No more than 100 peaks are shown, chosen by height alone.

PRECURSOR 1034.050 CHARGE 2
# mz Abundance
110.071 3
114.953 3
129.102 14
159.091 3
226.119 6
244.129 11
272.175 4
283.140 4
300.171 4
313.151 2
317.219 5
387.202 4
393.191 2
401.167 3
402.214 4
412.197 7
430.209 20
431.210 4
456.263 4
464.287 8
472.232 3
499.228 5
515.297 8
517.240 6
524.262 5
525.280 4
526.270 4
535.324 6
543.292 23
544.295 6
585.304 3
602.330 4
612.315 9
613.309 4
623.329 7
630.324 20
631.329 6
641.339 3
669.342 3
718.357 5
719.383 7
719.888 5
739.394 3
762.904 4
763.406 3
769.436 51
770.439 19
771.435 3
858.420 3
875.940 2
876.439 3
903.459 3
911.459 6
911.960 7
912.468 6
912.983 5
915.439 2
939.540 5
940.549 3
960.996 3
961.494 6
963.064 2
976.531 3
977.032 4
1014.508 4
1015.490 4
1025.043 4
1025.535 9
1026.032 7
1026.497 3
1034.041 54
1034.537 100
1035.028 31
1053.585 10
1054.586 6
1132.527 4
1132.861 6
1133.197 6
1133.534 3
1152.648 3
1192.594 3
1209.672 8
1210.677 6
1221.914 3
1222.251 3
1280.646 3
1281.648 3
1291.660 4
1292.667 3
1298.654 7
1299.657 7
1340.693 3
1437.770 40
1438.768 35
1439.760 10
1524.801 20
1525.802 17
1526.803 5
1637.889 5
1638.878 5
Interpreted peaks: parent++ M+1 at 1034.537, parent++ at 1034.041, y7 at 769.436, y14 at 1437.770, y14 M+1 at 1438.768, b4 at 543.292, b5 at 630.324, b3 at 430.209, y15 at 1524.801, y7 M+1 at 770.439, y15 M+1 at 1525.802, y1-H2O at 129.102, b2 at 244.129, y14 M+2 at 1439.760, y10 at 1053.585, parent-NH3++ at 1025.535, b5-H2O at 612.315, y4 at 464.287, a4 at 515.297, y12 at 1209.672, b12 at 1298.654, b3-H2O at 412.197, internal PHAFAV at 623.329, parent-NH3++ M+1 at 1026.032, y14++ at 719.383, b12 M+1 at 1299.657, b17++ M+1 at 911.960, b2-H2O at 226.119, b5 M+1 at 631.329, b4 M+1 at 544.295, y10 M+1 at 1054.586, b17++ M+2 at 912.468, y12 M+1 at 1210.677, y5 at 535.324, b18++ M+1 at 961.494, b17++ at 911.459, y9 at 939.540, y16 at 1637.889, y14++ M+1 at 719.888, y15 M+2 at 1526.803, y3 at 317.219, internal PHAFA at 524.262, a5 at 602.330, b9 at 1014.508, parent-H2O++ at 1025.043, internal WLS at 387.202, b4-NH3 at 526.270, b3 M+1 at 431.210, b4-H2O at 525.280, y18++ M+1 at 977.032, a3 at 402.214, y15++ at 762.904, internal WL at 300.171, internal WL-CO at 272.175, y18++ at 976.531, y15++ M+1 at 763.406, b12-H2O at 1280.646, imm. W at 159.091, y9 M+1 at 940.549, b18++ at 960.996, y11 at 1152.648, b16++ M+1 at 876.439, b7 at 858.420, b12-H2O M+1 at 1281.648, imm. H at 110.071, b16++ at 875.940, b8 at 915.439
Ranked matches:
1) DKWLSPMGVNGIPHAFAVK (very strong, 99%)
Formula: C96H147N25O24S; Calculated monoisotopic mass: 2066.0772 Da; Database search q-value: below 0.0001; Precursor neutral mass: 2066.085 Da

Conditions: The material is from Akkermansia muciniphila ATCC BAA-835. Experimental condition: strain: MucT (ATCC BAA-835); material: cells; medium: basal medium; treatment: vehicle control; time: 12 h. Protein cleavage by trypsin. Fragmentation by HCD; spectra measured on Orbitrap Exploris 480.